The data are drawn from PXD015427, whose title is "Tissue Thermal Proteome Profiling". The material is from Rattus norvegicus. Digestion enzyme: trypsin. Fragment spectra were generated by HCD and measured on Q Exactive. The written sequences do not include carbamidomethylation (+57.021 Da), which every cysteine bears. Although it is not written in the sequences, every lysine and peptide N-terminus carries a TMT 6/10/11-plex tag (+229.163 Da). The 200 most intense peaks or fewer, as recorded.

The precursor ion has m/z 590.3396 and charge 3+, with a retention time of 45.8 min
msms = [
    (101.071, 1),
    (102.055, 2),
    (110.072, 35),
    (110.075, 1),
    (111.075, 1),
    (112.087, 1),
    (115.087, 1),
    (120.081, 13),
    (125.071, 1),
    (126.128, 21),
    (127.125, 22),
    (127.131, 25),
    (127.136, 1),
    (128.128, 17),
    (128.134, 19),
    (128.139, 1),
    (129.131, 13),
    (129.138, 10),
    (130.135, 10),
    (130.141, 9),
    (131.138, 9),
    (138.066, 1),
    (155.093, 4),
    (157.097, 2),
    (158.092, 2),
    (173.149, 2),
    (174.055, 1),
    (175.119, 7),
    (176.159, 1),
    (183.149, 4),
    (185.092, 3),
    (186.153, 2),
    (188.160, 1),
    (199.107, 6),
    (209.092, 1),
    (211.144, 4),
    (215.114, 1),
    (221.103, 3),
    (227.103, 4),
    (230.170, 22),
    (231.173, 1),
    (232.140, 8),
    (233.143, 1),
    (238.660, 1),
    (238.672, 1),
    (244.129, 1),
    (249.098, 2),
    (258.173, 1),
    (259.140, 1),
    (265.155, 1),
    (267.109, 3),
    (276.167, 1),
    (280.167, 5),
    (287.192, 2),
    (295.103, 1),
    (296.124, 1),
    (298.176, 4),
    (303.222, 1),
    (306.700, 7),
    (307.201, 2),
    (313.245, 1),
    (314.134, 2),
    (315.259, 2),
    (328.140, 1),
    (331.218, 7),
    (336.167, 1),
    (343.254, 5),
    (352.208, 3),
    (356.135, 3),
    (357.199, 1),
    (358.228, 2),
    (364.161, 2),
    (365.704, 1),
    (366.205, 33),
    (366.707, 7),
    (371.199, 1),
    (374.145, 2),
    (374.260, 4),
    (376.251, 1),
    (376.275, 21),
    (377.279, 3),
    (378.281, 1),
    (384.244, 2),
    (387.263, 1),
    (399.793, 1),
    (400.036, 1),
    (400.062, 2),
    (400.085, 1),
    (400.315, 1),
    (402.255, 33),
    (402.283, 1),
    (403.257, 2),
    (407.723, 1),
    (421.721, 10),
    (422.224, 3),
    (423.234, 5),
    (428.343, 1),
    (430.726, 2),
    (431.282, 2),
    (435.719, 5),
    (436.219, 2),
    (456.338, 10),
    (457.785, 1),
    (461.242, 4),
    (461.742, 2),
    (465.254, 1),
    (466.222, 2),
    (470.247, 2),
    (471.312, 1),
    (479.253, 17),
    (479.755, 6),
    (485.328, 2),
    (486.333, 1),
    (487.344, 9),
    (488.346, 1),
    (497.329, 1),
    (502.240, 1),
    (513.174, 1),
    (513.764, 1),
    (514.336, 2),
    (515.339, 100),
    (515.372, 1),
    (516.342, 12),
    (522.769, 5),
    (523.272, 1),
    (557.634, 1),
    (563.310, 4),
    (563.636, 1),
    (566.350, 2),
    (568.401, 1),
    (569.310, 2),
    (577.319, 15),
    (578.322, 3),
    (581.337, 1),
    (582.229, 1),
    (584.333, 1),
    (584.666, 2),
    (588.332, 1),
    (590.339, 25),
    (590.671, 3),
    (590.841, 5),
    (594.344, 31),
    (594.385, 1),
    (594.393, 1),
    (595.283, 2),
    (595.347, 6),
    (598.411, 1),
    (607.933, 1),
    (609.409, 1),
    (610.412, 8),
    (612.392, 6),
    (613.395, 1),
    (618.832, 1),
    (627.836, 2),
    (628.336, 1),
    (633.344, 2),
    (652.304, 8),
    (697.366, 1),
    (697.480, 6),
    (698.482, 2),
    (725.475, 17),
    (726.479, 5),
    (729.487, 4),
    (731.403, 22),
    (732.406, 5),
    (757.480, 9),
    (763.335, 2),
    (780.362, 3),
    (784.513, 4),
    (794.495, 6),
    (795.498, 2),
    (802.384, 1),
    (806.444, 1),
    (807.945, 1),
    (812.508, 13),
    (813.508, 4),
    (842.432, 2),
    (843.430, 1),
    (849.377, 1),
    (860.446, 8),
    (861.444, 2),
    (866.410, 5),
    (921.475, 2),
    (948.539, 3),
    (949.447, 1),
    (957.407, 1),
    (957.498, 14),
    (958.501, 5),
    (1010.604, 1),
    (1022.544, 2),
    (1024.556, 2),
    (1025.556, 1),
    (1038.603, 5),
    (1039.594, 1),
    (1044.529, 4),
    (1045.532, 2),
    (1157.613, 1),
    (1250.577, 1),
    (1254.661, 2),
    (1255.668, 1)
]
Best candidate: TALPLSPEHW(+31.99)K 90%
Molecular formula: C76[13C]8H131N17[15N]2O22 | Calculated monoisotopic mass: 1767.9925 Da | Mass error: +2.5 ppm | Explained intensity: 78% | Backbone bonds with an ion: 10 of 10 | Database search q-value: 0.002 | Residues whose order the peaks leave open: none
What each peak is:
m/z 102.055: E immonium
m/z 110.072: H immonium
m/z 111.075: H immonium 13C
m/z 126.128: reporter
m/z 127.125: reporter
m/z 127.131: reporter
m/z 127.136: reporter
m/z 128.128: reporter
m/z 128.134: reporter
m/z 128.139: reporter
m/z 129.131: reporter
m/z 129.138: reporter
m/z 130.135: reporter
m/z 130.141: reporter
m/z 131.138: reporter
m/z 157.097: int. SP-CO
m/z 183.149: int. LP-CO
m/z 185.092: int. SP
m/z 199.107: int. PE-CO
m/z 209.092: int. PE-H2O
m/z 211.144: int. LP
m/z 227.103: int. PE
m/z 230.170: cleaved tag
m/z 231.173: cleaved tag 13C
m/z 249.098: int. EH-H2O
m/z 267.109: int. EH
m/z 280.167: int. PLS-H2O
m/z 296.124: int. SPE-H2O
m/z 298.176: int. PLS
m/z 303.222: a1
m/z 314.134: int. SPE
m/z 328.140: int. HW(+31.99)-CO
m/z 331.218: b1
m/z 356.135: int. HW(+31.99)
m/z 364.161: int. PEH
m/z 366.205: y3^2+
m/z 366.707: y3^2+ 13C
m/z 374.260: a2
m/z 376.275: y1
m/z 377.279: y1 13C
m/z 378.281: y1 13C2
m/z 384.244: b2-H2O
m/z 402.255: b2
m/z 403.257: b2 13C
m/z 421.721: y4-H2O^2+
m/z 422.224: y4-H2O^2+ 13C
m/z 430.726: y4^2+
m/z 470.247: y5-H2O^2+
m/z 479.253: y5^2+
m/z 479.755: y5^2+ 13C
m/z 487.344: a3
m/z 488.346: a3 13C
m/z 497.329: b3-H2O
m/z 513.764: y6-H2O^2+
m/z 515.339: b3
m/z 516.342: b3 13C
m/z 522.769: y6^2+
m/z 523.272: y6^2+ 13C
m/z 577.319: y2-NH3
m/z 578.322: y2-NH3 13C
m/z 582.229: int. PEHW(+31.99)
m/z 584.333: precursor-H2O^3+
m/z 584.666: precursor-NH3^3+
m/z 588.332: b9^2+
m/z 590.339: precursor^3+
m/z 590.671: precursor^3+ 13C
m/z 594.344: y2
m/z 594.385: b4-H2O
m/z 612.392: b4
m/z 613.395: b4 13C
m/z 618.832: y8-H2O^2+
m/z 627.836: y8^2+
m/z 628.336: y8^2+ 13C
m/z 697.366: b10^2+
m/z 697.480: a5
m/z 698.482: a5 13C
m/z 725.475: b5
m/z 726.479: b5 13C
m/z 731.403: y3
m/z 732.406: y3 13C
m/z 784.513: a6
m/z 794.495: b6-H2O
m/z 795.498: b6-H2O 13C
m/z 812.508: b6
m/z 813.508: b6 13C
m/z 842.432: y4-H2O
m/z 843.430: y4-H2O 13C
m/z 860.446: y4
m/z 861.444: y4 13C
m/z 957.498: y5
m/z 958.501: y5 13C
m/z 1010.604: a8
m/z 1038.603: b8
m/z 1044.529: y6
m/z 1045.532: y6 13C
m/z 1157.613: y7
m/z 1254.661: y8
m/z 1255.668: y8 13C